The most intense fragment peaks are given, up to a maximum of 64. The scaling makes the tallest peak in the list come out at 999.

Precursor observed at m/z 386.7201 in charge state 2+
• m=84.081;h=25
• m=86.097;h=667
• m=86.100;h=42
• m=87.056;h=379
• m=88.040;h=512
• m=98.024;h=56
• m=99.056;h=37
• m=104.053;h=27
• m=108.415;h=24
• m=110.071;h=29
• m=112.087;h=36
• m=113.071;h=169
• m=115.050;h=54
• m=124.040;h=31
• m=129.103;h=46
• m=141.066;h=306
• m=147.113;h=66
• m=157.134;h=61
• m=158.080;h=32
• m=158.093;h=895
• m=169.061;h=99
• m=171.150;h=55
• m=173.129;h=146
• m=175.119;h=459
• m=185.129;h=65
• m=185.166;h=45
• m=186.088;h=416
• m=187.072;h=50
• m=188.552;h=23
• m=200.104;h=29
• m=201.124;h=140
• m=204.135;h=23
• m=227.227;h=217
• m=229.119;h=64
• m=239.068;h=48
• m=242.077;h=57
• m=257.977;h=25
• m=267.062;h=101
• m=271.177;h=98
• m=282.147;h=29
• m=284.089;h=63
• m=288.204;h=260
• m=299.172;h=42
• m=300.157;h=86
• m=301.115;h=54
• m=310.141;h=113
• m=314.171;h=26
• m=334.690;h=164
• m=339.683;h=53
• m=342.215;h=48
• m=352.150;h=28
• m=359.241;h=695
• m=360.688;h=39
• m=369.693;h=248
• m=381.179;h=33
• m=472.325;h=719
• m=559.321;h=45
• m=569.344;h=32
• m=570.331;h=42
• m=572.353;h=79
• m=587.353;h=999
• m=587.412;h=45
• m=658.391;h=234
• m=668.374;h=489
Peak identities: {"y1 +R": 175.119, "y2 +L": 288.204, "y3 +A": 359.241, "y4 +L": 472.325, "y5 +D": 587.353, "y6 +A": 658.391, "b2 +NA": 186.088, "b3 +D": 301.115, "y2-NH3": 271.177, "y3-NH3": 342.215, "y5-H2O": 569.344, "y5-NH3": 570.331, "b2-NH3": 169.061, "b3-NH3": 284.089, "a1": 87.056, "a2": 158.093, "internal-LA-CO": 157.134, "internal-LA": 185.129, "internal-AD": 187.072, "internal-DL-CO": 201.124, "internal-DL": 229.119, "internal-ADL": 300.157, "immonium L/I": 86.097, "immonium D": 88.040, "immonium R-NH3": 112.087}
Possible peptides:
- NADLALR (70%)
- NADIALR (30%)
These differ only by I and L, which have the same mass.
Observed mass: 771.426 Da

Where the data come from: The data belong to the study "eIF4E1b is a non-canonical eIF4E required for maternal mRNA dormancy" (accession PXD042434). Taxonomy: Danio rerio. The enzyme used for digestion was trypsin. The data were collected using HCD fragmentation.